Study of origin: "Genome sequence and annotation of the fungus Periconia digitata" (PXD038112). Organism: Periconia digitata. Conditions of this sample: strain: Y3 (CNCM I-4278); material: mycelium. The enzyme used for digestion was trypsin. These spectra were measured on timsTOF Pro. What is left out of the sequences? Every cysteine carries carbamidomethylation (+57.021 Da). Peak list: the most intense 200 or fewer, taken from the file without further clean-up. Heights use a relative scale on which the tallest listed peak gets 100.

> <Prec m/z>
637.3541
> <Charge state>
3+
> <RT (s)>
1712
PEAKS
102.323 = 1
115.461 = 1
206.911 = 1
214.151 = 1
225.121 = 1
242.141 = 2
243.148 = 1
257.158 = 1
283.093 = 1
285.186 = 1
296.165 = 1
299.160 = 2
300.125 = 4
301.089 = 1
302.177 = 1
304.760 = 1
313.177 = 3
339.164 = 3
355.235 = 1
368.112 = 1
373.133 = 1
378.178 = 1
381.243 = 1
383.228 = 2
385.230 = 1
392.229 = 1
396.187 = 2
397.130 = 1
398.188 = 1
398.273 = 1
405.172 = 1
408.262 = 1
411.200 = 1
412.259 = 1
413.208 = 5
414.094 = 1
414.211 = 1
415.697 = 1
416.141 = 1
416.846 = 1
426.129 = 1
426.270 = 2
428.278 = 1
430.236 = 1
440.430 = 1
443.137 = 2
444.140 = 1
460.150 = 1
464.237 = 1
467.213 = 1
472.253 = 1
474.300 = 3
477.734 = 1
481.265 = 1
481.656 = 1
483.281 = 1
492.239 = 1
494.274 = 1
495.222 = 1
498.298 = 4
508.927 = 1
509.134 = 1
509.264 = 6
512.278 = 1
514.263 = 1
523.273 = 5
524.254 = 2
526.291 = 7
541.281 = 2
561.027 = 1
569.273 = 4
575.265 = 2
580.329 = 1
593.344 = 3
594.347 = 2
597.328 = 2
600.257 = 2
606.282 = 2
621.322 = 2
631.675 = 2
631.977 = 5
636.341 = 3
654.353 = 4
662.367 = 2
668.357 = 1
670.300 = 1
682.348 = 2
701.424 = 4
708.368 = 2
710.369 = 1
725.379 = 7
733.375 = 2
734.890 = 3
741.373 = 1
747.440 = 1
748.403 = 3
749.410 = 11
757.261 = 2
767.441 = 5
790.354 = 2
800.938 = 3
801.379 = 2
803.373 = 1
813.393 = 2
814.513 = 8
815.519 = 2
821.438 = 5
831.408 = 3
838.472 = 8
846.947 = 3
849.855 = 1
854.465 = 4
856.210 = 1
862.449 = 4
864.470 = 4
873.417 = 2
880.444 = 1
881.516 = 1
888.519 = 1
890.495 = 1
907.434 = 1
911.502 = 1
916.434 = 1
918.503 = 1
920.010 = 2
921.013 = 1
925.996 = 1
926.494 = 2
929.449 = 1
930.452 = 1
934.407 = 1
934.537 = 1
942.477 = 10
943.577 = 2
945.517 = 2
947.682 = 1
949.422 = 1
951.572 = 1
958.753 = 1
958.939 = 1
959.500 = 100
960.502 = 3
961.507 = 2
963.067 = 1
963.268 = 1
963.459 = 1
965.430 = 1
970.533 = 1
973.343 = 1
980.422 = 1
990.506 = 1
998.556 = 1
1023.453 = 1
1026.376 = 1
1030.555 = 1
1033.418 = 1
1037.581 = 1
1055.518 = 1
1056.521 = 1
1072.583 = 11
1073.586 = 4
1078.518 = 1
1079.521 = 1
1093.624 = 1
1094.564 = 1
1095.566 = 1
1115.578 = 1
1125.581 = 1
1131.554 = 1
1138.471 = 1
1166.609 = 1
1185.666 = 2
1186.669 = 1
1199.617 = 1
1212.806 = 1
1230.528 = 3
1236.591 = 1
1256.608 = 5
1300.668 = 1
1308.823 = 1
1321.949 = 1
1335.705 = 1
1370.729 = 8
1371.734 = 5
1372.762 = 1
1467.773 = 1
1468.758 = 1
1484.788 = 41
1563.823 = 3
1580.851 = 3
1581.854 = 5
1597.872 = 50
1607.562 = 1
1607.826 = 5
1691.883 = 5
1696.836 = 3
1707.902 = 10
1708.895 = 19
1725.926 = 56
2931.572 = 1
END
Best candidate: ALQLNGQLIPNSNRPFK (confidence 0.99)
Theoretical neutral mass: 1909.0534 Da | Explained intensity: 55% | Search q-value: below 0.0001 | Species: Periconia digitata | Measured neutral mass: 1909.040 Da | Order taken from the database: N5-G6, S12-K17
Identified fragments: 959.500 (y(8)) | 1725.926 (y(15)) | 1597.872 (y(14)) | 1484.788 (y(13)) | 1708.895 (y(15)-NH3) | 1072.583 (y(9)) | 942.477 (y(8)-NH3) | 838.472 (b(8)) | 1581.854 (y(14)-NH3 M+1) | 1073.586 (y(9) M+1) | 862.449 (y(7)) | 854.465 (y(15)-H2O²⁺) | 569.273 (int. PNSNR) | 748.403 (y(6)) | 1580.851 (y(14)-NH3) | 960.502 (y(8) M+1) | 1185.666 (y(10)) | 708.368 (b(7)-NH3) | 426.270 (b(4)) | 631.675 (prec-NH3³⁺) | 597.328 (b(6)) | 961.507 (y(8) M+2) | 920.010 (y(16)²⁺) | 911.502 (y(16)-NH3²⁺) | 1186.669 (y(10) M+1) | 934.537 (b(9)-NH3) | 355.235 (int. LQL) | 398.273 (a(4)) | 408.262 (b(4)-H2O) | 1467.773 (y(13)-NH3)